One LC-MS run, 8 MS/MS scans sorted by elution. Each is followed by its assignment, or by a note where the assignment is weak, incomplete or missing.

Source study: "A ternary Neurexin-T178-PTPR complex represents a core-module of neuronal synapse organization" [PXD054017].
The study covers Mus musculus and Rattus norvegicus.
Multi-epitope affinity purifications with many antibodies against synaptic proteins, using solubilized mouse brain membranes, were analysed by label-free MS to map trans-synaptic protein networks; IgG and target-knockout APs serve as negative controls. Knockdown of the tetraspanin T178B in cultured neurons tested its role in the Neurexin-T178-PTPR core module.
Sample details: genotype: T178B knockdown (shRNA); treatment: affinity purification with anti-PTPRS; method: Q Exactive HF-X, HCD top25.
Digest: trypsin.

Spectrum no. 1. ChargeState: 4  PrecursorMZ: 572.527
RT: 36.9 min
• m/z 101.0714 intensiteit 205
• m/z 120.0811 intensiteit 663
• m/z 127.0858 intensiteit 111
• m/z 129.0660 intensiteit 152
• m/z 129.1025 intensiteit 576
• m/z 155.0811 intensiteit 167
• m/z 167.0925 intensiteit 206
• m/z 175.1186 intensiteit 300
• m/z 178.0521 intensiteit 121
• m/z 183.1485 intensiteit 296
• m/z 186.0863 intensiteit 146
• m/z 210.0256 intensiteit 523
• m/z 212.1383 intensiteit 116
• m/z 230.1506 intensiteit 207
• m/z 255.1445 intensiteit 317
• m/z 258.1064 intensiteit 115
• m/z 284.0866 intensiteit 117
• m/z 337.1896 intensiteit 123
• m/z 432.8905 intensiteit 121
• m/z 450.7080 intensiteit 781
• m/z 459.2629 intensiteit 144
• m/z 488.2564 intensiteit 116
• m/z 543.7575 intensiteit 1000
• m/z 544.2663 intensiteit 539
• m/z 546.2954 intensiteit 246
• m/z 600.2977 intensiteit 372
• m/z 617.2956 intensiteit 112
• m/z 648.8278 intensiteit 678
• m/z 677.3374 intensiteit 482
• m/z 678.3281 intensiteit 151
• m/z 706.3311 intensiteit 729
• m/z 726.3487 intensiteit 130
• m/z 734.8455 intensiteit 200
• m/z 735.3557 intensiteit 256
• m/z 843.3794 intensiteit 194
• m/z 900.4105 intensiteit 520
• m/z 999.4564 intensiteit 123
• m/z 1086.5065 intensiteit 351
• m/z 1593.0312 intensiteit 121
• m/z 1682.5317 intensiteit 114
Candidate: TKEQFGQDGPISVH(+57.02)C(+57.02)SAGVGR (90%)
Mods: carbamidomethylation on H14 and carbamidomethylation on C15
Stretches of unproven order: T1-K2, E3-Q7, S12-V13, A17-G20
Peaks accounted for:
175.1186	y1
459.2629	y5
546.2954	y6
706.3311	y7
900.4105	y8
450.7080	y8^2
1086.5065	y10
543.7575	y10^2
600.2977	y11^2
648.8278	y12^2
432.8905	y12^3
677.3374	y13^2
734.8455	y14^2
230.1506	b2
726.3487	y14-NH3^2
212.1383	b2-H2O
617.2956	b5-NH3
127.0858	int(GP-CO)
129.0660	int(AG)
155.0811	int(GP)
186.0863	int(GQ)
258.1064	int(EQ)
101.0714	immonium Q
120.0811	immonium F

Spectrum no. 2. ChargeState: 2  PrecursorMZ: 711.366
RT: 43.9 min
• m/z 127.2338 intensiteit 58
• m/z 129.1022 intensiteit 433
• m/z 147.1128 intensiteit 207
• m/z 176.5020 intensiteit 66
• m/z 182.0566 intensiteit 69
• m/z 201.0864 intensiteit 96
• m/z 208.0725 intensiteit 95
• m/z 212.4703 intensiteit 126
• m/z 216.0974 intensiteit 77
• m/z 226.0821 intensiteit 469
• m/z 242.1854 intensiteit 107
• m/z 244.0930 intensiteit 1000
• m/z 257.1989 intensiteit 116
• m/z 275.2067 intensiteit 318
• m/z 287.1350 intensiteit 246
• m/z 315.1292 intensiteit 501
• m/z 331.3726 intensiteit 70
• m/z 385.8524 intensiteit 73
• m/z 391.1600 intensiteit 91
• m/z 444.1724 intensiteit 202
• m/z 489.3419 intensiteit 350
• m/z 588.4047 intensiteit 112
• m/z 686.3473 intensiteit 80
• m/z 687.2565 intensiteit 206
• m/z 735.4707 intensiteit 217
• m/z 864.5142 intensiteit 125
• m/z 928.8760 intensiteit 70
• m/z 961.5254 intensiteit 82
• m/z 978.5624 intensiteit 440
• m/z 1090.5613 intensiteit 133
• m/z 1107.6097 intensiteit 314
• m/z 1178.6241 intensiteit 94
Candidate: (+27.99)-TNAENEFVTIKK (90%)
Mods: formylation on the N-terminus
Stretches of unproven order: T1-N2, T9-I10
Peaks accounted for:
147.1128	y1
275.2067	y2
489.3419	y4
588.4047	y5
735.4707	y6
864.5142	y7
978.5624	y8
1107.6097	y9
1178.6241	y10
244.0930	b2
315.1292	b3
444.1724	b4
687.2565	b6
129.1022	y1-H2O
257.1989	y2-H2O
961.5254	y8-NH3
1090.5613	y9-NH3
226.0821	b2-H2O
216.0974	a2
287.1350	a3
201.0864	int(AE)
242.1854	int(IK)
391.1600	int(NEF)

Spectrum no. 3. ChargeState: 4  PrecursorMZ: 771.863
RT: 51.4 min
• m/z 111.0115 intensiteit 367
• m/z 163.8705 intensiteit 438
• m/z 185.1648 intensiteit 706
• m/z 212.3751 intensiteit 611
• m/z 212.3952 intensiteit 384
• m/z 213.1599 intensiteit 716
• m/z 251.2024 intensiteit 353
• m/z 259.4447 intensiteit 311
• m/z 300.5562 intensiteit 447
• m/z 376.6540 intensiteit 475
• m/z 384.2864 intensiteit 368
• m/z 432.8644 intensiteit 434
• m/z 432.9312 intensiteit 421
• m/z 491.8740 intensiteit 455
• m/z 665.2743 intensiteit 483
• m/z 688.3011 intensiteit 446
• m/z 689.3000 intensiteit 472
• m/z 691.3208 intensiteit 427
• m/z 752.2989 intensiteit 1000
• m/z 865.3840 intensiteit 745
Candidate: VLYEAELSQ(+0.98)MQTHVSDTSVVLSM(+15.99)DNNR with an M+1 precursor (30%); else VLYEAELSQMQ(+0.98)THVSDTSVVLSM(+15.99)DNNR with an M+1 precursor (25%); else VLYEAELSQMQTHVSDTSVVLSM(+15.99)DNNR with an M+2 precursor (5%); else other (40%)
Peaks accounted for (first sequence):
665.2743	y5
752.2989	y6
376.6540	y6^2
865.3840	y7
213.1599	b2
688.3011	y6-CH4SO
185.1648	a2
689.3000	y6-CH4SO isotope

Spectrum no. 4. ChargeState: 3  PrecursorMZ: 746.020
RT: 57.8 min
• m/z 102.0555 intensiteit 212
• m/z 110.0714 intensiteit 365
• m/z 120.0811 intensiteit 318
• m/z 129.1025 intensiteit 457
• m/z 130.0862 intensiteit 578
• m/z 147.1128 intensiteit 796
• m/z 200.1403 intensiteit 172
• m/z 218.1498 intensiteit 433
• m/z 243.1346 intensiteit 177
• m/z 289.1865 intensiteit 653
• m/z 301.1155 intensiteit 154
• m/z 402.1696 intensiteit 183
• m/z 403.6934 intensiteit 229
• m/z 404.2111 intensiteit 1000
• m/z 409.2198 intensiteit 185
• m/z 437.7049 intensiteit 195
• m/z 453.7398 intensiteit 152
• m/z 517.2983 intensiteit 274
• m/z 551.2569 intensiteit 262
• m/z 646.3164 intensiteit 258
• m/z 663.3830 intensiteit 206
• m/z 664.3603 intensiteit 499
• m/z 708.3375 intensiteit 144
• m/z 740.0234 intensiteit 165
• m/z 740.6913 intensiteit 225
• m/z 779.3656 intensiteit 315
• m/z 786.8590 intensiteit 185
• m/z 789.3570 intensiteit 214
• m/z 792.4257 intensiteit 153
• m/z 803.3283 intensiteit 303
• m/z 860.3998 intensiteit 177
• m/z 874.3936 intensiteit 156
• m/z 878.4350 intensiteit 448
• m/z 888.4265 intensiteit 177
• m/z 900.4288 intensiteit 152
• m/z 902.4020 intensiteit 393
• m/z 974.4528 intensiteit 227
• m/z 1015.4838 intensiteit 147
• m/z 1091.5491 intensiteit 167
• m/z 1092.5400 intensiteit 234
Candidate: LGEHNINVLEGNEQFVNSAK + an aluminium ion in place of three protons (+23.958 Da) (site open) (30%); else other (70%)
Peaks accounted for:
147.1128	y1
218.1498	y2
786.8590	y14^2
900.4288	y16^2
551.2569	b5
129.1025	y1-H2O
130.0862	y1-NH3
200.1403	y2-H2O
740.0234	prec-H2O^3
301.1155	int(GNE)
102.0555	immonium E
110.0714	immonium H
120.0811	immonium F

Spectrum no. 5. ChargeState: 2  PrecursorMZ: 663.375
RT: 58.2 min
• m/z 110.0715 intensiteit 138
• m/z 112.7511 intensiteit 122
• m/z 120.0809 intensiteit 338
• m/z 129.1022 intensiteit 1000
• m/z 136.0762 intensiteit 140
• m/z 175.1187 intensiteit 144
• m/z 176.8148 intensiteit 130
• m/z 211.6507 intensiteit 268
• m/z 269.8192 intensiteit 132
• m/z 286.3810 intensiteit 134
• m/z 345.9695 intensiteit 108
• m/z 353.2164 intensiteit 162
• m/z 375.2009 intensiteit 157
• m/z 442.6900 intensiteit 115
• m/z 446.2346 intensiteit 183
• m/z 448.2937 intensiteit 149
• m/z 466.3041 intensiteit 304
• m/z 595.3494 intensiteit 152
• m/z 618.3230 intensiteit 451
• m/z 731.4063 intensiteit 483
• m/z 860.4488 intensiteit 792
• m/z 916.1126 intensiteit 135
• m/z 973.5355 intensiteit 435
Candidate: (-18.01)-EIKIEISELNR (75%); else other (25%)
Peaks accounted for:
175.1187	y1
618.3230	y5
731.4063	y6
860.4488	y7
973.5355	y8
353.2164	b3
466.3041	b4
595.3494	b5
448.2937	b4-H2O

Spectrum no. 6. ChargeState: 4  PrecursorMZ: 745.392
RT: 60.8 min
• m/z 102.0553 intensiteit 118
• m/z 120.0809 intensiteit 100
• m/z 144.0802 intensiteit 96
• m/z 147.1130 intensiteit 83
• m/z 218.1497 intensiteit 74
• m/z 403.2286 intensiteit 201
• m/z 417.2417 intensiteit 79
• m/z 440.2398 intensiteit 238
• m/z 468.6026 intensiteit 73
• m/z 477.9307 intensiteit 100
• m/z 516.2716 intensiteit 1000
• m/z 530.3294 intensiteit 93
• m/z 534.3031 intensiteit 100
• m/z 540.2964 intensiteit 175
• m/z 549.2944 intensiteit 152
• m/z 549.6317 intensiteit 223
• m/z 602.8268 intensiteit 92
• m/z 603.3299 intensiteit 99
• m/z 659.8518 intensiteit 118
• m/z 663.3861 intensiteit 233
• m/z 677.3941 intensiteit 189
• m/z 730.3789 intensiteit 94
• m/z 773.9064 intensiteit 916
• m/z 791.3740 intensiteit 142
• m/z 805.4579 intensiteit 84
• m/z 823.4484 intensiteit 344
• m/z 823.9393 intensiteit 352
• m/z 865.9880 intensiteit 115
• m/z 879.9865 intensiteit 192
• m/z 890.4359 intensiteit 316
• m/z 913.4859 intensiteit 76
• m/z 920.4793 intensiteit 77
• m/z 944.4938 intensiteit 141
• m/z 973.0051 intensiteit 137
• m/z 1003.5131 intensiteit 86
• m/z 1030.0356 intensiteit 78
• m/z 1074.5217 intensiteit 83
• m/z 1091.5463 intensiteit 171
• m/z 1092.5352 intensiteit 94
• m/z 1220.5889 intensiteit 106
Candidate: (+27.99)-SRIQVRLGEHNIDVLEGNEQFINAAK (30%); else S(+27.99)RIQVRLGEHNIDVLEGNEQFINAAK (15%); else other (55%)
Peaks accounted for (first sequence):
147.1130	y1
218.1497	y2
403.2286	y4
663.3861	y6
920.4793	y8
1091.5463	y10
1220.5889	y11
534.3031	b9^2
602.8268	b10^2
659.8518	b11^2
440.2398	b11^3
477.9307	b12^3
773.9064	b13^2
516.2716	b13^3
823.4484	b14^2
549.2944	b14^3
879.9865	b15^2
944.4938	b16^2
973.0051	b17^2
1030.0356	b18^2
1074.5217	y10-NH3
102.0553	immonium E
120.0809	immonium F
549.6317	b14^3 isotope
603.3299	b10^2 isotope

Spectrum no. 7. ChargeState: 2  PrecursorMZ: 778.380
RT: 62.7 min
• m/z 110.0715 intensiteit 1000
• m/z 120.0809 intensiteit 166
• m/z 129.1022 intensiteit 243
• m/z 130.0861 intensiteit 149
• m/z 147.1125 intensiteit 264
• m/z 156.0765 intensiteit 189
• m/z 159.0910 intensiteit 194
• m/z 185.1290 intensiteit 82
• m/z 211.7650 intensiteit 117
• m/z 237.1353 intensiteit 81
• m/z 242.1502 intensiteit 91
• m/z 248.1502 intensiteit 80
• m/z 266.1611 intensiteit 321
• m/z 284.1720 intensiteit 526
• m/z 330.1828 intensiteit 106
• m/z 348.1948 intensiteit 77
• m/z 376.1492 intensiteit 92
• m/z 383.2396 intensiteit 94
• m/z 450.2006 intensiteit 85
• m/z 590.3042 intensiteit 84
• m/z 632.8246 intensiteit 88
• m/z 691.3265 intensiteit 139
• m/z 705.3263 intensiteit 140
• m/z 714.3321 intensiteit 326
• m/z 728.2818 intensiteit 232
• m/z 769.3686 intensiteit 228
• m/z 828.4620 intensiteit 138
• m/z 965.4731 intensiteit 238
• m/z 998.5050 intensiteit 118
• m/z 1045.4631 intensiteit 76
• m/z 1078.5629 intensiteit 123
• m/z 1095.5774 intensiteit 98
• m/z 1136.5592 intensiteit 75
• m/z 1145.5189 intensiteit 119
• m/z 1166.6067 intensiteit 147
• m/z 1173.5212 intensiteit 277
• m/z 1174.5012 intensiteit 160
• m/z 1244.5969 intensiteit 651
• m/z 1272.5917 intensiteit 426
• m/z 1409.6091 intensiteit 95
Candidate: SGEGFIDFIGQVHK plus a sodium ion in place of a proton (+21.982 Da), site not determined (90%)
Peaks accounted for:
147.1125	y1
284.1720	y2
383.2396	y3
828.4620	y7
965.4731	y8
1078.5629	y9
728.2818	b7
1045.4631	b10
1173.5212	b11
1272.5917	b12
705.3263	b13^2
129.1022	y1-H2O
130.0861	y1-NH3
266.1611	y2-H2O
632.8246	y11-H2O^2
1145.5189	a11
1244.5969	a12
769.3686	prec-H2O^2
237.1353	int(VH)
110.0715	immonium H
120.0809	immonium F

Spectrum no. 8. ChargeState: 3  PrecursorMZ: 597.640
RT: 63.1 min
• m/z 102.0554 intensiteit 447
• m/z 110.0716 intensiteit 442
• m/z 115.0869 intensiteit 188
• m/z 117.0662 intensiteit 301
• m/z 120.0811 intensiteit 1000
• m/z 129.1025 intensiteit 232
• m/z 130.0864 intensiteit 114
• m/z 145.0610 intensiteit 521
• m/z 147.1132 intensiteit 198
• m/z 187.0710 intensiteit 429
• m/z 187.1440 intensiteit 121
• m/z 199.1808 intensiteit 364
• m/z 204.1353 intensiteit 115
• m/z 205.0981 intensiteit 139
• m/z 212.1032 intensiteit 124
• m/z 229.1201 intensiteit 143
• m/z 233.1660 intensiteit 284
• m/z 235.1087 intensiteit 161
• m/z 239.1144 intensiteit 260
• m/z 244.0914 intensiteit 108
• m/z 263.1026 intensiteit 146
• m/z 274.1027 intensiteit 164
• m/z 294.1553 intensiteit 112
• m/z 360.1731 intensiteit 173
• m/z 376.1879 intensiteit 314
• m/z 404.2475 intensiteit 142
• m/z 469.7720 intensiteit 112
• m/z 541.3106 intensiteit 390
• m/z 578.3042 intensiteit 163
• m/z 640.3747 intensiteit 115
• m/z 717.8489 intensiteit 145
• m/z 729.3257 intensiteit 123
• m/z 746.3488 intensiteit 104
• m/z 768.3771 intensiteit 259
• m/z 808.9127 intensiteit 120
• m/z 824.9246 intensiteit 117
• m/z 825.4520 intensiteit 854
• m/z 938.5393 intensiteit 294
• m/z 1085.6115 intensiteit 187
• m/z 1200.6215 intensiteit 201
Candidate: SGEGFIDFIGQVHK(+27.99)TK (70%); else SGEGFIDFIGQVHKT(+27.99)K (15%)
Peaks accounted for (first sequence):
147.1132	y1
404.2475	y3
541.3106	y4
640.3747	y5
825.4520	y7
938.5393	y8
469.7720	y8^2
1085.6115	y9
1200.6215	y10
145.0610	b2
274.1027	b3
129.1025	y1-H2O
130.0864	y1-NH3
117.0662	a2
187.0710	int(GE)
205.0981	int(GF)
235.1087	int(DF-CO)
244.0914	int(GEG)
263.1026	int(DF)
294.1553	int(HK(+27.99))
376.1879	int(FID)
102.0554	immonium E
110.0716	immonium H
120.0811	immonium F